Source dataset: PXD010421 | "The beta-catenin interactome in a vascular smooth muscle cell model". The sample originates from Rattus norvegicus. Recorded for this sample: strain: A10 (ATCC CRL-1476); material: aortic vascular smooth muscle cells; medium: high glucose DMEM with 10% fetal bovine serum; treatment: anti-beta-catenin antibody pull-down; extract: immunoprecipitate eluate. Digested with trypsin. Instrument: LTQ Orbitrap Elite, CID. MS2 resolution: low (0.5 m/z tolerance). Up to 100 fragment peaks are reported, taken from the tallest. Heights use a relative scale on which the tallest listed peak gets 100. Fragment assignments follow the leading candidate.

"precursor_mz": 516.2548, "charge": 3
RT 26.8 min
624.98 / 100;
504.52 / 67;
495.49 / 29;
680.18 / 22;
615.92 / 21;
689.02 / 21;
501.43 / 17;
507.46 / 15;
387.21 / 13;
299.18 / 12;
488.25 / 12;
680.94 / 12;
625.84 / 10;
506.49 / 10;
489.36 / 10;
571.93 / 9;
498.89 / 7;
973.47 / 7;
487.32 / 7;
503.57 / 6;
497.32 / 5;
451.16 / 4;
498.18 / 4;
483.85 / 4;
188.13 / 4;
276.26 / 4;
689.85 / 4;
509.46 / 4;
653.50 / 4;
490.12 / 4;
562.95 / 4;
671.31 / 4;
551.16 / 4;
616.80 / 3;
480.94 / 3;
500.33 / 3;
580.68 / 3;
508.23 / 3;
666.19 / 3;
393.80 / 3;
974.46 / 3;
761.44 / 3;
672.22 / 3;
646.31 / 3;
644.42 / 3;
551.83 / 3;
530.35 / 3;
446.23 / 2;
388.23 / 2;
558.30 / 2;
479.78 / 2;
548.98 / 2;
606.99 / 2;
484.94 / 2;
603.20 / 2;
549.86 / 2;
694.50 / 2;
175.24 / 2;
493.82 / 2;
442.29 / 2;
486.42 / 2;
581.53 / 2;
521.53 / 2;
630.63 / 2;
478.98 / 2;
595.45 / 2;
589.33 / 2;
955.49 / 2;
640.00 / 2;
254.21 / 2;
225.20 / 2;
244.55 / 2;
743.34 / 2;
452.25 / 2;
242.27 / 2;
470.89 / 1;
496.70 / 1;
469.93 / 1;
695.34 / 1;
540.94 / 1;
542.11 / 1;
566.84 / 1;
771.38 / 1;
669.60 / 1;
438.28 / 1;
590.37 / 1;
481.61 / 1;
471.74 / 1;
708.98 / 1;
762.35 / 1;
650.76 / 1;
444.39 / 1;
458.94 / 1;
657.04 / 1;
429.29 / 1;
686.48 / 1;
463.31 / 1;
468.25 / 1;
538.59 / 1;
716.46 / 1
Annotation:
- 175.24: y1
- 387.21: y3
- 488.25: y4
- 646.31: y6
- 761.44: y7
- 973.47: y9
- 487.32: y9++
- 624.98: y11++
- 689.02: y12++
- 299.18: b2
- 446.23: b3
- 671.31: b5
- 393.80: b6++
- 479.78: b8++
- 530.35: b9++
- 615.92: y11-H2O++
- 571.93: b10-H2O++
- 680.18: y12-H2O++ or y12-NH3++
- 388.23: y3 isotope
- 762.35: y7 isotope
- 974.46: y9 isotope
Leading candidate: [+57.0215]-IQFKPDDGTTPDR
Confidence in the match: 80%
Runners-up: something unlisted 20%
Observed mass: 1545.743 Da